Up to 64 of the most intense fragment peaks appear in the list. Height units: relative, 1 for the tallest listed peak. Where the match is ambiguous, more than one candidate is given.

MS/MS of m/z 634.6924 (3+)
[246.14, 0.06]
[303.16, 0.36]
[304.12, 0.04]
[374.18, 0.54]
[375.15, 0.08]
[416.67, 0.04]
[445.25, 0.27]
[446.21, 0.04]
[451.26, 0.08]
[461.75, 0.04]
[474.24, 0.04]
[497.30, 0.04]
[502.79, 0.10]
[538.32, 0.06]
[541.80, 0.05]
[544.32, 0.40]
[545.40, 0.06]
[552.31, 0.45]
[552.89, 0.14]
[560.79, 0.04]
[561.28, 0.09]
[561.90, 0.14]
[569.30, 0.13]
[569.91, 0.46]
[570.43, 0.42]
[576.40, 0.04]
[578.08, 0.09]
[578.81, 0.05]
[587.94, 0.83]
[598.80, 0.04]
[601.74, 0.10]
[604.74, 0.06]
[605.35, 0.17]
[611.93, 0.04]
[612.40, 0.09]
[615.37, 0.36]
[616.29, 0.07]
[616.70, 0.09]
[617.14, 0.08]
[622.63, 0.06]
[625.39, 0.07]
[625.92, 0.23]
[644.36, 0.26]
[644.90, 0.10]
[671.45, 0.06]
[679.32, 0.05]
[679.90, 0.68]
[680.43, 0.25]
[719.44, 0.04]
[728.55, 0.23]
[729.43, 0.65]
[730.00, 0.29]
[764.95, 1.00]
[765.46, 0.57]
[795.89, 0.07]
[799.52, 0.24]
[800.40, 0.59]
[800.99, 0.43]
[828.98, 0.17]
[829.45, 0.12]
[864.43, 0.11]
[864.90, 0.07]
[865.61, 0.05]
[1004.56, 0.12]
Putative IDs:
#1 [TMTpro]-VAEDLDGVALAVAAGAR - near certain
Modified residues: a TMTpro tag on the N-terminus; Molecular formula: C76[13C]7H141N21[15N]2O27; Monoisotopic mass: 1901.0543 Da; Intensity explained: 61%; Cleavages seen: 11 of 16; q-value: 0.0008; Protein match: DNA-binding response regulator, LuxR family (KY5_4856, A0A291QEG1); Position in protein: 83-99; Stretches of unproven order: V1-D4, L5-G7
Fragment assignments: 246.14 y2 | 303.16 y3 | 374.18 y4 | 375.15 y4 13C | 445.25 y5 | 446.21 y5 13C | 502.79 b7++ | 544.32 y6 | 545.40 y6 13C | 552.31 b8++ | 576.40 a3 | 578.81 b9-H2O++ | 587.94 b9++ | 615.37 y7 | 616.29 y7 13C | 644.36 b10++ | 679.90 b11++ | 719.44 b4 | 728.55 y8 | 729.43 b12++ | 764.95 b13++ | 799.52 y9 | 800.40 b14++ | 828.98 b15++ | 864.43 b16++ | 1004.56 b7

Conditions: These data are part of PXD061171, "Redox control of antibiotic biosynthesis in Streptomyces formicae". Sample species: Streptomyces formicae. Experimental condition: material: whole-cell biomass; medium: SFM agar; time: 5 days growth. Protease used: trypsin. The measurements used Orbitrap Eclipse as the mass spectrometer and CID for fragmentation. Fragment masses are of low resolution, good to about 0.5 m/z.